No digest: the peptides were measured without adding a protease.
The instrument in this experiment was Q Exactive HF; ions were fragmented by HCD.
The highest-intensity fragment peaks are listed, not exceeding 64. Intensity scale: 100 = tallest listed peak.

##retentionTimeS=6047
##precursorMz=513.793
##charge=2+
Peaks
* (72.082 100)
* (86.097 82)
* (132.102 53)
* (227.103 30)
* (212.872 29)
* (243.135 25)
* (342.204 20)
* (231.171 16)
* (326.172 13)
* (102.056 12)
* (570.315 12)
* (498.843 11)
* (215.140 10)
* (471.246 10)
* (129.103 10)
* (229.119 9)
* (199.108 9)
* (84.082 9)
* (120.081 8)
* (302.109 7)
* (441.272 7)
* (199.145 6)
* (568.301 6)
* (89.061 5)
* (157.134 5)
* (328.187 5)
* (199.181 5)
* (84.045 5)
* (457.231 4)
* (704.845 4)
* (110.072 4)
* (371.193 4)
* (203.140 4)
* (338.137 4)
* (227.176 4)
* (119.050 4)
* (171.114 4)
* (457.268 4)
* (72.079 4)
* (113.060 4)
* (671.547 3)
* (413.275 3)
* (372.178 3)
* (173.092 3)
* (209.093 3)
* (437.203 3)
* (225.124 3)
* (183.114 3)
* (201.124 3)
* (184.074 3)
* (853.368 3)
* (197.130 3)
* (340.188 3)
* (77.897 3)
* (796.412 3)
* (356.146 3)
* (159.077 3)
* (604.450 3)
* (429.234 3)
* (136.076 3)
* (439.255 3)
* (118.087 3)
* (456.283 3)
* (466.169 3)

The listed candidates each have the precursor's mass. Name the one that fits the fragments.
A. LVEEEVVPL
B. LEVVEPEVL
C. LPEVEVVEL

B.

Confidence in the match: 99%
Ions assigned: y1 = 132.102, y2 = 231.171, y4 = 457.268, b2 = 243.135, b3 = 342.204, b4 = 441.272, b5 = 570.315, b7 = 796.412, y4-H2O = 439.255, y5-H2O = 568.301, b2-H2O = 225.124, a2 = 215.140, a4 = 413.275, int(EP-CO) = 199.108, int(VV) = 199.145, int(EV-CO) = 201.124, int(EP-H2O) = 209.093, int(EP) = 227.103, int(EV) = 229.119, int(VEP) = 326.172, int(EVV) = 328.187, int(EPE-H2O) = 338.137, int(EPE) = 356.146, int(EVVE) = 457.231, Imm-V = 72.082, Imm-E-H2O = 84.045, Imm-L/I = 86.097, Imm-E = 102.056